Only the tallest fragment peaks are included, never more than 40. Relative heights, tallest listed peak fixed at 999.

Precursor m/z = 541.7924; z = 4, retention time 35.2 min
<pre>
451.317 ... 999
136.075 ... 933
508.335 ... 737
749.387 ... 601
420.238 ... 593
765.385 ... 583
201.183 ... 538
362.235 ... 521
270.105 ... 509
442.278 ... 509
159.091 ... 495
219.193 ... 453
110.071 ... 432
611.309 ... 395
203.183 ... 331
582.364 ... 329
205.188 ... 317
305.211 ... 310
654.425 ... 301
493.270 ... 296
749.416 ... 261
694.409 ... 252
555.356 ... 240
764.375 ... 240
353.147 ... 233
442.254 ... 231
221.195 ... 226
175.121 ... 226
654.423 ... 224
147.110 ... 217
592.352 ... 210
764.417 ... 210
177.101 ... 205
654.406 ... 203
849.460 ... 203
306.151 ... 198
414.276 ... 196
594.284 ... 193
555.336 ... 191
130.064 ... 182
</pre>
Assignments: immonium H at 110.071, y1 at 175.121, y5(2+) at 306.151, a1 at 414.276, b1 at 442.278, b2 at 555.356, y5-NH3 at 594.284, y5 at 611.309, b3 at 654.423
Leading candidate: [iTRAQ8plex]-HLVVPGDTITTDTGFMR, 0.90
Mods: an iTRAQ 8-plex tag on the N-terminus
Chemical formula: C88[13C]7H154N25[15N]O29S
Calculated mass: 2163.1301 Da
Intensity explained: 18%
Bonds covered: 5 of 16
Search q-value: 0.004
Species: Felis catus
Neutral mass: 2163.140 Da

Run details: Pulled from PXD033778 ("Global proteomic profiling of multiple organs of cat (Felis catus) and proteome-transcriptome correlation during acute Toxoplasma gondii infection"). Species: Felis catus. The digestion used trypsin. The peptides were measured on TripleTOF 5600.